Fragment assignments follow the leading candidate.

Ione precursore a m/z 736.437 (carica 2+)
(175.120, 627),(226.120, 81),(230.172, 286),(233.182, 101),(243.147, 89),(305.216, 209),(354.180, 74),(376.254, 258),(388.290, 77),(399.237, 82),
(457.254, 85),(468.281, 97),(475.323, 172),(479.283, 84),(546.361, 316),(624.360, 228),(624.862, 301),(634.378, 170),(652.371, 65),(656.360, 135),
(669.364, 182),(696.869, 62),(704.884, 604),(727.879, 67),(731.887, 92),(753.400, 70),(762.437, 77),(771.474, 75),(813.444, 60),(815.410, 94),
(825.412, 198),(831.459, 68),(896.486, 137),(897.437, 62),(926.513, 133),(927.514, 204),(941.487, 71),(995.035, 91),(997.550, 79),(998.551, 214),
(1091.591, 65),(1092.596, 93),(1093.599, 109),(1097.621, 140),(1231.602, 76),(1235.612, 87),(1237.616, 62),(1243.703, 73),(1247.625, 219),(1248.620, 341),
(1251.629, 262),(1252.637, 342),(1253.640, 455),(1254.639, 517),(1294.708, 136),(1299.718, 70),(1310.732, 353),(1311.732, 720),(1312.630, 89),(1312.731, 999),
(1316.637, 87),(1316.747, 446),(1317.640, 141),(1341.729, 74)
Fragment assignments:
y1	175.120
y8	926.513
y9	997.550
b1	376.254
b2	475.323
b3	546.361
b5	771.474
tag ion	305.216
Ranking:
  (+304.21)-AVAPQQGLLDR (90%)
Modified residues: a TMTpro tag on the N-terminus
Chemical formula: C58[13C]7H111N17[15N]2O19
Theoretical neutral mass: 1470.8479 Da
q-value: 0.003
Precursor neutral mass: 1470.859 Da
Order not shown by the fragments: P4-Q5, Q6-D10

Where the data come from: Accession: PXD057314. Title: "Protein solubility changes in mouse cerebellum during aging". Source organism: Mus musculus. Sample details: run type: fraction series; material: cerebellum; fraction: 64. Enzyme: trypsin. Acquisition details: instrument Orbitrap Exploris 480, fragmentation HCD.